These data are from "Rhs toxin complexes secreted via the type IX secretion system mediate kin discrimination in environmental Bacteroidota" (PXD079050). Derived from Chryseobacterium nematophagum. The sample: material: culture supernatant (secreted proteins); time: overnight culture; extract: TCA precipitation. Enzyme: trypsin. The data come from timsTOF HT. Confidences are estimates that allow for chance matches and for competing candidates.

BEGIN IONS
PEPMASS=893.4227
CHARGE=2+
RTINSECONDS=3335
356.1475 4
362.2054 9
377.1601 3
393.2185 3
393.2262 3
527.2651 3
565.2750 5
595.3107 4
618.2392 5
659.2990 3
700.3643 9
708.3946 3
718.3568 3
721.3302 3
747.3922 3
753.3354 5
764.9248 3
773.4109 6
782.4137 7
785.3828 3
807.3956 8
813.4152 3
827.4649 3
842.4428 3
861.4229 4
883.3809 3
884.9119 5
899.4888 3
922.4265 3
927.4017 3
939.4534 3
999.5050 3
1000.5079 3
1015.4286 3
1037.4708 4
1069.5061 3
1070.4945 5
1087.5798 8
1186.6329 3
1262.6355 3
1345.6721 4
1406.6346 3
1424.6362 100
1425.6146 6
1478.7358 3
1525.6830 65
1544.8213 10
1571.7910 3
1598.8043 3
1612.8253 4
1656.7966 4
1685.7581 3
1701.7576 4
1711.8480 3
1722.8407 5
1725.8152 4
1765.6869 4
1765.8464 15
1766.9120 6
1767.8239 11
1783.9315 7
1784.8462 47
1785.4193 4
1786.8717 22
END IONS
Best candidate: FITPEEFDELGDFAR
Probability correct: 99%
Competing matches: none close
Mods: none | Error: +2.9 ppm | Matched intensity: 43% | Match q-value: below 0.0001 | From protein: Lipoyl synthase (lipA, A0A3M7L7M3) | Protein's organism: Chryseobacterium nematophagum | Precursor neutral mass: 1784.831 Da | Residues whose order the peaks leave open: F1-I2, P4-E6, E9-L10, G11-D12, F13-R15
Annotation:
mz,ion
356.1475,int(PEE)
362.2054,b3
393.2262,y3
565.2750,y5
618.2392,int(PEEFD)
807.3956,y7
884.9119,precursor-NH3 2+
922.4265,y8
1069.5061,y9
1406.6346,y12-H2O
1424.6362,y12
1525.6830,y13